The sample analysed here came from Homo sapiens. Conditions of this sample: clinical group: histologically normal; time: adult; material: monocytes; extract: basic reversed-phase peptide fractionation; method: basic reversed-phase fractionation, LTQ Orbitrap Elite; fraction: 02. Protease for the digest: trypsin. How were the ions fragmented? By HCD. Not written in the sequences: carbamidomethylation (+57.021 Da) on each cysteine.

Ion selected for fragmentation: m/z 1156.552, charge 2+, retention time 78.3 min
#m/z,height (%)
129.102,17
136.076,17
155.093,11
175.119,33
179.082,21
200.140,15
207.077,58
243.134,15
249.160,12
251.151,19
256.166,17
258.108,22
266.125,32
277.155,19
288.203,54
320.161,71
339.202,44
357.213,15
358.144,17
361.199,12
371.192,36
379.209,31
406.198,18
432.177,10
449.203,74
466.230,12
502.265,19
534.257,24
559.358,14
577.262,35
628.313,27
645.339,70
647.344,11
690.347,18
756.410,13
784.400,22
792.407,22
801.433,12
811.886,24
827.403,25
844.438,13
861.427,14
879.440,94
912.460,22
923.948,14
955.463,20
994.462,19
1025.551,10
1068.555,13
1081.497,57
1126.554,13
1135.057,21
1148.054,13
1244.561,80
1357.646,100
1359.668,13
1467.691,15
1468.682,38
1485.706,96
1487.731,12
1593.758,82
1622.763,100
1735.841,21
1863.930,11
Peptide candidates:
#1 [+43.0058]-YLEQLHQLYSDSFPMELR (99%)
PTMs: carbamylation on the N-terminus | Molecular formula: C104H154N26O32S | Intensity explained: 74% | Bond coverage: 15 of 17 | From protein: Signal transducer and activator of transcription 3 (STAT3, P40763) | Taxon: Homo sapiens | Neutral mass: 2311.089 Da
Peak labels: 136.076 -> immonium Y, 175.119 -> y1, 179.082 -> a1, 207.077 -> b1, 243.134 -> internal LE, 249.160 -> internal LY-CO, 251.151 -> internal LH, 258.108 -> internal EQ, 266.125 -> internal HQ, 277.155 -> internal LY, 288.203 -> y2, 320.161 -> b2, 358.144 -> internal PME, 371.192 -> internal LEQ, 379.209 -> internal QLH, 449.203 -> b3, 577.262 -> b4, 628.313 -> y5-NH3, 645.339 -> y5, 690.347 -> b5, 792.407 -> y6, 811.886 -> y13^2, 827.403 -> b6, 861.427 -> y7-H2O, 879.440 -> y7, 923.948 -> y15-NH3^2, 955.463 -> b7, 994.462 -> y8, 1068.555 -> b8, 1081.497 -> y9, 1244.561 -> y10, 1357.646 -> y11, 1467.691 -> y12-H2O, 1468.682 -> y12-NH3, 1485.706 -> y12, 1622.763 -> y13, 1735.841 -> y14